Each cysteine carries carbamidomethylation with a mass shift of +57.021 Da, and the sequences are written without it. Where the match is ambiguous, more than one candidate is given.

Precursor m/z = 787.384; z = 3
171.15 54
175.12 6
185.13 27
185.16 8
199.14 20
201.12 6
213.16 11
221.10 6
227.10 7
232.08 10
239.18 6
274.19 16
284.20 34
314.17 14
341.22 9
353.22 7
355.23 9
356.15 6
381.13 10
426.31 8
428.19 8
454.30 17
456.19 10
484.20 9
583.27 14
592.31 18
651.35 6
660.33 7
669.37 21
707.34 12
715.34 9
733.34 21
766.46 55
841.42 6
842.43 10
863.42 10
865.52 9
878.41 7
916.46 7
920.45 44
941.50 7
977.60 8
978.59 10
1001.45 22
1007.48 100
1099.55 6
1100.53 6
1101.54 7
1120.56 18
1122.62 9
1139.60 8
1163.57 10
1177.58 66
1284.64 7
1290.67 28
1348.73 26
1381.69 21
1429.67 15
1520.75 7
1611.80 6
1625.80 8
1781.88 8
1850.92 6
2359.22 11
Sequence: VVDAGSPDVHSVVVHEPVGVCAM (confidence 90%)
PTMs: only the fixed ones | Formula: C101H162N28O33S2 | Calculated mass: 2359.1301 Da | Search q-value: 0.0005 | Neutral mass: 2359.130 Da
Assignments:
171.15 54 a2
175.12 6 ?
185.13 27 ?
185.16 8 ?
199.14 20 b2
201.12 6 ?
213.16 11 ?
221.10 6 y2
227.10 7 ?
232.08 10 ?
239.18 6 ?
274.19 16 ?
284.20 34 ?
314.17 14 b3
341.22 9 ?
353.22 7 ?
355.23 9 ?
356.15 6 ?
381.13 10 y3
426.31 8 ?
428.19 8 ?
454.30 17 ?
456.19 10 ?
484.20 9 ?
583.27 14 ?
592.31 18 ?
651.35 6 ?
660.33 7 ?
669.37 21 ?
707.34 12 ?
715.34 9 ?
733.34 21 y7
766.46 55 ?
841.42 6 ?
842.43 10 ?
863.42 10 ?
865.52 9 ?
878.41 7 ?
916.46 7 ?
920.45 44 ?
941.50 7 ?
977.60 8 ?
978.59 10 ?
1001.45 22 ?
1007.48 100 ?
1099.55 6 ?
1100.53 6 ?
1101.54 7 ?
1120.56 18 ?
1122.62 9 ?
1139.60 8 ?
1163.57 10 b12
1177.58 66 ?
1284.64 7 ?
1290.67 28 ?
1348.73 26 ?
1381.69 21 ?
1429.67 15 ?
1520.75 7 y14
1611.80 6 ?
1625.80 8 ?
1781.88 8 ?
1850.92 6 ?
2359.22 11 ?

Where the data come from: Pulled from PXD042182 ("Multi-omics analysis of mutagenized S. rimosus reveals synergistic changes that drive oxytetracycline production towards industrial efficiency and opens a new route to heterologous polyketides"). The material is from Streptomyces rimosus subsp. rimosus. The sample: material: cells. Digestion was done with trypsin. The instrument in this experiment was Q Exactive HF. The software merged each recognised isotope cluster into one peak at charge 1.